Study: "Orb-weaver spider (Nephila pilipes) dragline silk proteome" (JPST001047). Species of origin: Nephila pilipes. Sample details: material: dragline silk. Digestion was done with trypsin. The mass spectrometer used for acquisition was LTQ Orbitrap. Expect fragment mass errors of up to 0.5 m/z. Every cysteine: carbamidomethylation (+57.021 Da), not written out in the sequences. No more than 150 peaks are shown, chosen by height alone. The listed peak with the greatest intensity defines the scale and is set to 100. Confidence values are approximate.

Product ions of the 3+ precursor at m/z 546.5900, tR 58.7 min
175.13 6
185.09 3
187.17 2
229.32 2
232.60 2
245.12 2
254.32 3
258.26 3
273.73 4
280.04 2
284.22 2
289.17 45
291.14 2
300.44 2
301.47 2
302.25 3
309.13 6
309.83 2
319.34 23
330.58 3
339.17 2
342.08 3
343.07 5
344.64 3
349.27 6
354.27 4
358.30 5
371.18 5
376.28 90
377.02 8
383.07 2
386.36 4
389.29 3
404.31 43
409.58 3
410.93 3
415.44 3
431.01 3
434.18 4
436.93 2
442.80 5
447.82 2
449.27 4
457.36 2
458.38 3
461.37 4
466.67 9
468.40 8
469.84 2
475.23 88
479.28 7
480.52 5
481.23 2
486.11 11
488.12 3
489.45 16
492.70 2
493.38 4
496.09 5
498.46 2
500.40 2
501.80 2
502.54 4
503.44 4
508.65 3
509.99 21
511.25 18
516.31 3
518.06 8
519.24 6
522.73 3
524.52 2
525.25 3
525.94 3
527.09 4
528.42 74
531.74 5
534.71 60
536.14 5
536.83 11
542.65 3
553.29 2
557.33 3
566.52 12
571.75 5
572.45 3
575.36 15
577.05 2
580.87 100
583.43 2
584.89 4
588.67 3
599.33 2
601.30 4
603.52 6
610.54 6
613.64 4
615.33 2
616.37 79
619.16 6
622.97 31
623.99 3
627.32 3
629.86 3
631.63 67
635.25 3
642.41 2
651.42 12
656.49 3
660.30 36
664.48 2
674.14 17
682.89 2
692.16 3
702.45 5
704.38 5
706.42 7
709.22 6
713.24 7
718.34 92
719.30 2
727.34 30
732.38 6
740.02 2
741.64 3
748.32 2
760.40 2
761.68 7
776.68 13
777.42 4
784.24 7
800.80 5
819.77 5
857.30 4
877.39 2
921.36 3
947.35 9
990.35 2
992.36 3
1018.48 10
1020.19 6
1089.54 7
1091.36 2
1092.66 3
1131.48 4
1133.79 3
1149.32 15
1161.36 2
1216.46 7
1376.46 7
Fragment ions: y1 = 175.13 | y3 = 319.34 | y4 = 376.28 | y5 = 489.45 | y7 = 603.52 | y11²⁺ = 466.67 | y16²⁺ = 727.34 | b6 = 635.25 | b7 = 706.42 | b12 = 1092.66 | b13 = 1149.32 | b13²⁺ = 575.36 | b14²⁺ = 631.63 | b11-NH3 = 1018.48 | b13-H2O²⁺ = 566.52 | b14-H2O²⁺ = 622.97 | b15-H2O²⁺ = 651.42 | y8 or b15²⁺ = 660.30
Potential peptides:
1) AISESM(ox)ANTGGGGLGGSR - confident, 99%
Theoretical neutral mass: 1636.7475 Da; Error: +0.4 ppm; Share of listed intensity explained: 26%; Cleavages seen: 9 of 17; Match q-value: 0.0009; Protein match: Uncharacterized protein (NPIL_72661, A0A8X6MMH5); Location: 812-829; Neutral mass: 1636.748 Da